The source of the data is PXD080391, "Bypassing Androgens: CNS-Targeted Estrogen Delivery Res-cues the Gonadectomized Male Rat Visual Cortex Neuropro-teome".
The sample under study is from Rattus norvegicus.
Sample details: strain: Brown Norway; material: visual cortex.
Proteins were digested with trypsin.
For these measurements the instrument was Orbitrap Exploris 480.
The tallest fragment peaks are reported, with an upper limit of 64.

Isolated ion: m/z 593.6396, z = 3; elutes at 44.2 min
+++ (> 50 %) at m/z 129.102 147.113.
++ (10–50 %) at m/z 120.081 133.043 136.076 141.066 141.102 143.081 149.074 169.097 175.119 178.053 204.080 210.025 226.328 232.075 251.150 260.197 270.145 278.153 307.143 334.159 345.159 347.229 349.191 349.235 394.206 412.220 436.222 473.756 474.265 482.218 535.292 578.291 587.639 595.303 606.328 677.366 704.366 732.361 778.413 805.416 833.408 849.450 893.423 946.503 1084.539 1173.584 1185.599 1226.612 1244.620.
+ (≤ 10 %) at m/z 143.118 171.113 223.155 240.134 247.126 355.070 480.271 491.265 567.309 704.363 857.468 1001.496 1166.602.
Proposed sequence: C[+57.0215]AIHLHTPATAAVSAMK
Probability correct: 99%
Formula: C76H127N23O22S2 | Theoretical neutral mass: 1777.8967 Da | Intensity explained: 69% | Bonds covered: 15 of 16 | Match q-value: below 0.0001 | From protein: Beta-adducin (Add2, Q05764) | Neutral mass: 1777.897 Da | Order taken from the database: C1-A2
Interpreted peaks:
129.102 → y1-H2O
133.043 → a1
141.102 → int(PA-CO)
143.081 → int(AA)
143.118 → int(AV-CO)
147.113 → y1
169.097 → int(PA)
171.113 → int(AV)
204.080 → a2
223.155 → int(IH-CO)
232.075 → b2
251.150 → int(IH)
270.145 → int(TPA)
278.153 → y2
345.159 → b3
349.191 → y3
412.220 → int(PATAA)
436.222 → y4
473.756 → y10²⁺
482.218 → b4
535.292 → y5
567.309 → a5
578.291 → b11-H2O²⁺
587.639 → prec-H2O³⁺
595.303 → b5
606.328 → y6
677.366 → y7
704.366 → a6
732.361 → b6
778.413 → y8
805.416 → a7
833.408 → b7
849.450 → y9
946.503 → y10
1001.496 → b9
1084.539 → b10-H2O
1166.602 → y12-H2O
1173.584 → b11
1226.612 → b12-H2O
1244.620 → b12